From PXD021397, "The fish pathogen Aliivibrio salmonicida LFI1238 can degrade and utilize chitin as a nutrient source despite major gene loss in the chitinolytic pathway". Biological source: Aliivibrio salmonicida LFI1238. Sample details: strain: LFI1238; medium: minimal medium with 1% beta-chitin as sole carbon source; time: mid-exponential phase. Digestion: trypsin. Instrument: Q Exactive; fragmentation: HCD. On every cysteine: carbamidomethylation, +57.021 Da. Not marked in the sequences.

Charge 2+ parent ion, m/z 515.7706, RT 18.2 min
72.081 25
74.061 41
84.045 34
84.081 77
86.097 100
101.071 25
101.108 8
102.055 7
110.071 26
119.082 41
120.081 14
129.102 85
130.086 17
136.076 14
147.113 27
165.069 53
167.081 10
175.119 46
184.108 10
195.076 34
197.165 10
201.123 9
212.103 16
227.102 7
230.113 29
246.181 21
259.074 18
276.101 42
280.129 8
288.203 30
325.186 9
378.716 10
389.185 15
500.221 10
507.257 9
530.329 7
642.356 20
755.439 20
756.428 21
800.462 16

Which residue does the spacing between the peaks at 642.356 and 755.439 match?
The observed gap, 113.083, agrees with the residue mass of leucine or isoleucine (L/I), 113.084.

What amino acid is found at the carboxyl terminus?
Arginine (R).

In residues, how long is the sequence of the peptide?
Residues: 8.

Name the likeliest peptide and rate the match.
M[Oxidation]QLQPELR [99%]

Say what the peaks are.
84.045	Imm-E-H2O
86.097	Imm-L/I
101.071	Imm-Q
102.055	Imm-E
175.119	y1
212.103	b2-CH4SO
259.074	b2-NH3
276.101	b2
288.203	y2
325.186	b3-CH4SO
389.185	b3
500.221	b4-NH3
507.257	prec-NH3^2
642.356	y5
755.439	y6

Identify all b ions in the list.
b2 and b3.

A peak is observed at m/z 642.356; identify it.
The signal at m/z 642.356 corresponds to y5, namely the last 5 residues (QPELR), charge 1+.

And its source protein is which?
ATP-dependent protease ATPase subunit HslU (hslU, B6EML9), residues 38 to 45.

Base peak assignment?
The peak at m/z 86.097 comes from Imm-L/I, that is, the immonium ion of leucine or isoleucine.